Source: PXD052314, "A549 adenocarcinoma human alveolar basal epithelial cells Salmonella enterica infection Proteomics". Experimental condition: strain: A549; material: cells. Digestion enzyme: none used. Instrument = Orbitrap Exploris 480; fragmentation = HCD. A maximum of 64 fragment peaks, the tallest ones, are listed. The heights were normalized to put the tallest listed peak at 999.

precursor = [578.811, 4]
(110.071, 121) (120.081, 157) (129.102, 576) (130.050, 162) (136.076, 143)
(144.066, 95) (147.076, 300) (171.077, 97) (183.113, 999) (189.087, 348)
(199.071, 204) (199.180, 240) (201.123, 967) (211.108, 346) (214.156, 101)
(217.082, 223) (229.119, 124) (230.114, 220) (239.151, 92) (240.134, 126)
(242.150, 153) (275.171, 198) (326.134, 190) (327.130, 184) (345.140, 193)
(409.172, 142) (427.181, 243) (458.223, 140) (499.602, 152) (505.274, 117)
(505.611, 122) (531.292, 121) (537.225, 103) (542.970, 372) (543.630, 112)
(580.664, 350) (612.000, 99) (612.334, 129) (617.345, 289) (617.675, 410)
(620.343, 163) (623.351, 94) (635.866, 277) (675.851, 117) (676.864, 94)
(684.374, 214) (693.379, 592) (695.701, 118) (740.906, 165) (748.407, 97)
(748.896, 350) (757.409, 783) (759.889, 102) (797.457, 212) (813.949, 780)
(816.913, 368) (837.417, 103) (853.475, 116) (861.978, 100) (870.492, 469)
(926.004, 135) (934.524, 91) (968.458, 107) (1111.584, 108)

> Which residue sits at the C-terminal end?
That is glutamine (Q).

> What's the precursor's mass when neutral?
M = (m/z − 1.00728) × 4 = 2311.215 Da.

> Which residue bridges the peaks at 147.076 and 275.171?
The gap amounts to 128.095; the matching residue is lysine (K) at residue mass 128.095.

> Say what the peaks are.
147.076: y1, 275.171: y2, 531.292: y4, 635.866: y11 2+, 693.379: y12 2+, 757.409: y13 2+, 505.274: y13 3+, 813.949: y14 2+, 542.970: y14 3+, 870.492: y15 2+, 580.664: y15 3+, 934.524: y16 2+, 623.351: y16 3+, 229.119: b2, 130.050: y1-NH3, 684.374: y12-H2O 2+, 748.407: y13-H2O 2+, 748.896: y13-NH3 2+, 861.978: y15-NH3 2+, 926.004: y16-NH3 2+, 211.108: b2-H2O, 326.134: b3-H2O, 427.181: b4-H2O, 201.123: a2, 189.087: internal DT-CO, 199.071: internal DT-H2O, 214.156: internal QL-CO, 217.082: internal DT, 230.114: internal TQ, 242.150: internal QL, 327.130: internal DTQ-H2O, 345.140: internal DTQ, 458.223: internal DTQL, 505.611: y13 3+ isotope

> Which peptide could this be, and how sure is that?
  EVDTQLLQDAARKEALQQKQ | confident

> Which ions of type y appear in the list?
y1, y2, y4, y11, y12, y13, y14, y15 and y16.

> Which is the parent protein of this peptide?
U6 snRNA-associated Sm-like protein LSm2 (LSM2, Q9Y333, Homo sapiens), residues 76 to 95.

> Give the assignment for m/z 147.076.
The ion y1 gives the peak at m/z 147.076; it corresponds to the last residue (Q), charge 1+.